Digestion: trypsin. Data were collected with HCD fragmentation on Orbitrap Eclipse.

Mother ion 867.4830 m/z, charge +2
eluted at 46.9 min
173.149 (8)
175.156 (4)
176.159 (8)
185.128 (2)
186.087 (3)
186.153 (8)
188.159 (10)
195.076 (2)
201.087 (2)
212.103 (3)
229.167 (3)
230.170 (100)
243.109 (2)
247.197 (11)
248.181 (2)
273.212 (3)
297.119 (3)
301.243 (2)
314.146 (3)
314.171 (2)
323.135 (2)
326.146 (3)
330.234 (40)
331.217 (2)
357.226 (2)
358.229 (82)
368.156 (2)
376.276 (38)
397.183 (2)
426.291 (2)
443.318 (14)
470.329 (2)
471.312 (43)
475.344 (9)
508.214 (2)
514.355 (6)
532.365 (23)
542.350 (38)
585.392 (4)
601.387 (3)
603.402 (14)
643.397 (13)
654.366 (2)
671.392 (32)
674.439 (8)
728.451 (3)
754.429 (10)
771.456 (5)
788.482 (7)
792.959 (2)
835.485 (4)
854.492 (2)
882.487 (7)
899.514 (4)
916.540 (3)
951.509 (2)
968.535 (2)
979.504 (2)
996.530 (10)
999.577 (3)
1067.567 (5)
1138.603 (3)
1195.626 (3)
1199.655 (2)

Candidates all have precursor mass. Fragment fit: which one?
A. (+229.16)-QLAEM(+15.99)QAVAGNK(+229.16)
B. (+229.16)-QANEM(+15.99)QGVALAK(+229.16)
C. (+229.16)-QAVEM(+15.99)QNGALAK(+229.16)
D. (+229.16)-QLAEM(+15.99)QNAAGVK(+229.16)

The peptide is (+229.16)-QLAEM(+15.99)QNAAGVK(+229.16) (D).

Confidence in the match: almost certain, 99%
Peak annotations: LA internal (185.128), NA internal (186.087), AE internal (201.087), intact tag (230.170), QN internal (243.109), QNA internal (314.146), LAE internal (314.171), a1 (330.234), b1 (358.229), y1 (376.276), a2 (443.318), b2 (471.312), y2 (475.344), a3 (514.355), y3 (532.365), b3 (542.350), y4-H2O (585.392), y4 (603.402), a4 (643.397), b4-NH3 (654.366), b4 (671.392), y5 (674.439), b5-CH4SO (754.429), y6-NH3 (771.456), y6 (788.482), precursor-CH4SO²⁺ (835.485), b6-CH4SO (882.487), y7-NH3 (899.514), y7 (916.540), b7-CH4SO (996.530), y8-CH4SO (999.577), b8-CH4SO (1067.567), b9-CH4SO (1138.603), b10-CH4SO (1195.626), y10-CH4SO (1199.655)